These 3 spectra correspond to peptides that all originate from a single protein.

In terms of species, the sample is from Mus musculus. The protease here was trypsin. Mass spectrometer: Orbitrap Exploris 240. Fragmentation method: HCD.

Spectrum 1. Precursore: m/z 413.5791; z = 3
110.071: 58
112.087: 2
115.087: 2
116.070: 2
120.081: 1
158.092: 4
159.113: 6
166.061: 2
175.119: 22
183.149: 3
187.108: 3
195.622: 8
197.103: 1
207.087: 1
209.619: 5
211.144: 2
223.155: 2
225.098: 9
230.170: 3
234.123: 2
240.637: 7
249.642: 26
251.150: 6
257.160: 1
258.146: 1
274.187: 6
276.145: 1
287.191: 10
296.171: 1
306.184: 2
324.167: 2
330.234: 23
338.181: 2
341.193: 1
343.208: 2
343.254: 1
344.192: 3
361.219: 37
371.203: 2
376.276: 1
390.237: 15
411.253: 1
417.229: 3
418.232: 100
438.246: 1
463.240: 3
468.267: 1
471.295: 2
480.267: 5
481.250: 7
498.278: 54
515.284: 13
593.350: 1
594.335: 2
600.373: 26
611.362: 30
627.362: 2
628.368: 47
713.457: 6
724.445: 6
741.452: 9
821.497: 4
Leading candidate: [TMT6plex]-GMPLLHSVR, 0.99
What each peak is: 418.23 -> b2, 110.07 -> imm H, 498.28 -> y4, 628.37 -> b4, 361.22 -> y3, 611.36 -> y5, 249.64 -> y4++, 600.37 -> a4, 175.12 -> y1, 390.24 -> a2, 515.28 -> b3, 287.19 -> b1, 225.10 -> int(HS), 741.45 -> b5, 240.64 -> y4-H2O++, 481.25 -> y4-NH3, 159.11 -> int(SV-CO), 251.15 -> int(LH), 713.46 -> a5, 274.19 -> y2, 724.45 -> y6, 480.27 -> y4-H2O, 821.50 -> y7, 158.09 -> y1-NH3, 187.11 -> int(SV), 230.17 -> cleaved tag, 183.15 -> int(PL-CO), 344.19 -> y3-NH3, 223.16 -> int(LH-CO), 306.18 -> y5++, 594.34 -> y5-NH3, 338.18 -> int(LHS), 324.17 -> int(HSV), 211.14 -> int(PL), 112.09 -> imm R-NH3, 343.21 -> y3-H2O, 411.25 -> y7++, 257.16 -> y2-NH3, 593.35 -> y5-H2O, 207.09 -> int(HS-H2O), 197.10 -> int(HS-CO)

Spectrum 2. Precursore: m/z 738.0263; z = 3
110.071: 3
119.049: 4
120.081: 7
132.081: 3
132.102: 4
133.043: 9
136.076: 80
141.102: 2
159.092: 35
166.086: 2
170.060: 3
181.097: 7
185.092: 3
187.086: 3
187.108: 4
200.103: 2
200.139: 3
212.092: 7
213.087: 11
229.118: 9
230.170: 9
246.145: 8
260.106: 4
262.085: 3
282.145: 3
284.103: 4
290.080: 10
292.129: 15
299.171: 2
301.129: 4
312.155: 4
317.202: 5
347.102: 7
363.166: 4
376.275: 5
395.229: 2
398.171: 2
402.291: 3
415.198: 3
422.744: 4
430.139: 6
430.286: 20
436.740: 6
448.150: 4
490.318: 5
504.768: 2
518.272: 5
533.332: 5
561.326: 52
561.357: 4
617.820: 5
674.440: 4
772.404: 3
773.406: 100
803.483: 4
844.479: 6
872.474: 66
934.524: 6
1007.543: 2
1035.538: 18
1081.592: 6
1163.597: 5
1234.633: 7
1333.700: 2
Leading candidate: [TMT6plex]-SLMPDVYQAVC[Carbamidomethyl]EGTWNL, 0.99
What each peak is: 773.41 -> b5, 136.08 -> imm Y, 872.47 -> b6, 561.33 -> b3, 159.09 -> imm W, 430.29 -> b2, 1035.54 -> b7, 292.13 -> int(YQ), 213.09 -> int(PD), 290.08 -> int(C[Carbamidomethyl]E), 229.12 -> y2-NH3, 230.17 -> cleaved tag, 133.04 -> imm C(cam), 246.15 -> y2, 347.10 -> int(C[Carbamidomethyl]EG), 1234.63 -> b9, 844.48 -> a6, 317.20 -> b1, 1163.60 -> b8, 533.33 -> a3, 260.11 -> int(VC[Carbamidomethyl]), 448.15 -> int(C[Carbamidomethyl]EGT), 312.16 -> int(PDV), 301.13 -> int(WN), 363.17 -> int(YQA), 132.10 -> y1, 185.09 -> int(PD-CO), 262.09 -> int(C[Carbamidomethyl]E-CO), 415.20 -> y3-NH3, 402.29 -> a2, 200.10 -> int(QA), 299.17 -> int(QAV), 1007.54 -> a7, 1333.70 -> b10

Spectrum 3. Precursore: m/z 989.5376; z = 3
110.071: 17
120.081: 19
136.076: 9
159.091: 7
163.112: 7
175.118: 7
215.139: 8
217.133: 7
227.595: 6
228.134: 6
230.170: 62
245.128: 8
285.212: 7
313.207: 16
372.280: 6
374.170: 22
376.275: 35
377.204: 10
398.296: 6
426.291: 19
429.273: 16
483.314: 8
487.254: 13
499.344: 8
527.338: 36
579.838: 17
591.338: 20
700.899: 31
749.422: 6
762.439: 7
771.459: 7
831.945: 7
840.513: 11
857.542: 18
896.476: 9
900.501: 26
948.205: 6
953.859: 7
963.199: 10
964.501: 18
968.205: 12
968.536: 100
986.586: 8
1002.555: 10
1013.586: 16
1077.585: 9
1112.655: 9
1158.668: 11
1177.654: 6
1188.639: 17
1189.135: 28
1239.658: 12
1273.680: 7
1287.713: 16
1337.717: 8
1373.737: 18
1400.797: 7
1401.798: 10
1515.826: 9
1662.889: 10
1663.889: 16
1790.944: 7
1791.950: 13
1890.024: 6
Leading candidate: [TMT6plex]-M[Oxidation]LTPFELVQFDIETAEPLRDK[TMT6plex], 0.99
What each peak is: 230.17 -> cleaved tag, 527.34 -> b3-CH4SO, 376.28 -> y1, 700.90 -> y10++, 1189.14 -> y18++ M+1, 900.50 -> b6-CH4SO, 374.17 -> int(PFE), 591.34 -> b3, 426.29 -> b2-CH4SO, 120.08 -> imm F, 857.54 -> y5, 964.50 -> b6, 579.84 -> y8++, 1188.64 -> y18++, 1013.59 -> b7-CH4SO, 429.27 -> y5++, 1663.89 -> y12 M+1, 1287.71 -> y9, 1791.95 -> y13 M+1, 487.25 -> int(PFEL), 968.21 -> parent-CH4SO+++, 840.51 -> y5-NH3, 1158.67 -> y8, 1401.80 -> y10 M+1, 1662.89 -> y12, 377.20 -> b1, 1515.83 -> y11, 1077.59 -> b7, 1112.66 -> b8-CH4SO, 986.59 -> y6, 1400.80 -> y10, 771.46 -> b5-CH4SO, 831.95 -> y12++, 1790.94 -> y13, 1890.02 -> y14

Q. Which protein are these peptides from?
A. Long-chain fatty acid transport protein 5 (Slc27a5, Q4LDG0).

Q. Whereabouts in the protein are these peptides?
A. GMPLLHSVR (209-217), MLTPFELVQFDIETAEPLRDK (459-479), SLMPDVYQAVCEGTWNL (673-689).

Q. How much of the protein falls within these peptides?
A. The peptides include 47 of the 689 residues of the protein (7%).